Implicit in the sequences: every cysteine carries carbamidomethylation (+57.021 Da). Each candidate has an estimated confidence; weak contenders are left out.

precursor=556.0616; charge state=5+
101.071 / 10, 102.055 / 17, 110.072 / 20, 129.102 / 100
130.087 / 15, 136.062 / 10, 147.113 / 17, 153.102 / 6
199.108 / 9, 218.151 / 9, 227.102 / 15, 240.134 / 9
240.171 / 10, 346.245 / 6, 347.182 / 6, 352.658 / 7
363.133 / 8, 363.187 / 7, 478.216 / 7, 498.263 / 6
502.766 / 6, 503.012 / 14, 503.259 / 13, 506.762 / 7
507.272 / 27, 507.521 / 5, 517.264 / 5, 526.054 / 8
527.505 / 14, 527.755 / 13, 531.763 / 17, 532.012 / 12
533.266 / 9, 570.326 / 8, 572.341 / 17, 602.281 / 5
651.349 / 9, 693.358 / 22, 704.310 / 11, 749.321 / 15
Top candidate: none found
Measured neutral mass: 2775.272 Da

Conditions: The sample was sourced from Homo sapiens. Sample details: material: cultured cells (cell line). The spectra were recorded on Q Exactive HF.